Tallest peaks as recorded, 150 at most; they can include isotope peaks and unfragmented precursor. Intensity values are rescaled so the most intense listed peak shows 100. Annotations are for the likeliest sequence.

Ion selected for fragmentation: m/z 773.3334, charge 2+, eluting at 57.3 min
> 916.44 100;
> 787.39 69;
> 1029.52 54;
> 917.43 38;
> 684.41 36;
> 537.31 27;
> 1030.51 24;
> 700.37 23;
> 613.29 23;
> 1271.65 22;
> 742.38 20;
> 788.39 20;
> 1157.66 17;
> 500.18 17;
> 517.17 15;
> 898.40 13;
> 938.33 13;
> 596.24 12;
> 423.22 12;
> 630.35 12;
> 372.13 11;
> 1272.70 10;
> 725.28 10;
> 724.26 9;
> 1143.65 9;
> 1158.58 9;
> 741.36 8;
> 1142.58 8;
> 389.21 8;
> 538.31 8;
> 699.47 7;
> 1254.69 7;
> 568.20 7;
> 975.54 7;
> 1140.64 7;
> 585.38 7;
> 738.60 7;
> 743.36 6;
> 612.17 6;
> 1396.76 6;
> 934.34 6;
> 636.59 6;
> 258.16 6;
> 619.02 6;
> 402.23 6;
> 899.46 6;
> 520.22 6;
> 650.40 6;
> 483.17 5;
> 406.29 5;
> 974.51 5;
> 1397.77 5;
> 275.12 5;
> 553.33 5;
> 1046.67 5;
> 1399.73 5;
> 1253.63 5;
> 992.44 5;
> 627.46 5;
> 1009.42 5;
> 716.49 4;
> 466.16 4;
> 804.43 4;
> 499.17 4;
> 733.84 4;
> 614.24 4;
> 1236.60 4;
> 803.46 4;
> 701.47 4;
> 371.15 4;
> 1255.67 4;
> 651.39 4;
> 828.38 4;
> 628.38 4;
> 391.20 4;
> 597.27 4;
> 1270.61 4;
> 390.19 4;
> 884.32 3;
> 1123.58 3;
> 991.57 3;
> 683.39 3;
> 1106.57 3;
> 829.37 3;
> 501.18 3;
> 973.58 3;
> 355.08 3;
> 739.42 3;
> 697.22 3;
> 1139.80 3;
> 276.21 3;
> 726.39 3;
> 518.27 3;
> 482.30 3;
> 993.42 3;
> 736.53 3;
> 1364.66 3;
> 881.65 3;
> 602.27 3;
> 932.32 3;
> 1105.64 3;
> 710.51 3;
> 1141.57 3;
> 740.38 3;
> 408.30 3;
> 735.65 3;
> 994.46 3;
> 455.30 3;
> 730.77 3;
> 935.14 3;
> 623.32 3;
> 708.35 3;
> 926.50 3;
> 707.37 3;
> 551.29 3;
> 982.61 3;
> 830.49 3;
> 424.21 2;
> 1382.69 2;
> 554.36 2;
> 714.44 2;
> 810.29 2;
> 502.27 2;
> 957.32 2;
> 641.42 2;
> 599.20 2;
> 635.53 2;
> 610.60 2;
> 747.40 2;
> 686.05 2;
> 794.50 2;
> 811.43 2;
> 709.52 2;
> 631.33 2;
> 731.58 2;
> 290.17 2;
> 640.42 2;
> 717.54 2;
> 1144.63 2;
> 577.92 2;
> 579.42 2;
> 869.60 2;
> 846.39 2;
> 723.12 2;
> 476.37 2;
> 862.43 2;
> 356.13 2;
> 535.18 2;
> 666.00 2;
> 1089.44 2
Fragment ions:
276.21,y_2
423.22,y_3
537.31,y_4
700.37,y_5
787.39,y_6
916.44,y_7
1029.52,y_8
1157.66,y_9
1271.65,y_10
275.12,b_2
389.21,b_3
517.17,b_4
630.35,b_5
846.39,b_7
1009.42,b_8
1123.58,b_9
1270.61,b_10
898.40,y_7-H2O
684.41,y_11-H2O 2+
371.15,b_3-H2O
372.13,b_3-NH3
499.17,b_4-H2O
500.18,b_4-NH3
613.29,b_5-NH3
741.36,b_6-H2O
742.38,b_6-NH3
828.38,b_7-H2O
992.44,b_8-NH3
602.27,a_5
424.21,y_3 iso1
501.18,b_4-NH3 iso1
518.27,b_4 iso1
538.31,y_4 iso1
614.24,b_5-NH3 iso1
631.33,b_5 iso1
701.47,y_5 iso1
743.36,b_6-NH3 iso1
788.39,y_6 iso1
917.43,y_7 iso1
993.42,b_8-NH3 iso1
1030.51,y_8 iso1
1158.58,y_9 iso1
1272.70,y_10 iso1
Best hit: C(+57.02)NNQLESYNFEK
Estimated probability: 99%
Other candidates: none
Modified residues: carbamidomethylation on C1
Matched intensity: 61%
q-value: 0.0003
Species: Mesomycoplasma hyopneumoniae
Neutral mass: 1544.652 Da
Stretches of unproven order: C1-N2, E11-K12

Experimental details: Species listed for the study: Mesomycoplasma hyopneumoniae 232 and Mycoplasma feriruminatoris. Experimental condition: strain: 232; material: cells; medium: Hayflick medium without glucose with 0.5% sodium pyruvate; time: 48 h growth. Digestion was done with trypsin. Instrument used: LTQ Orbitrap Velos. Fragmentation used: CID. Low-resolution MS/MS; allow 0.5 m/z on fragment masses.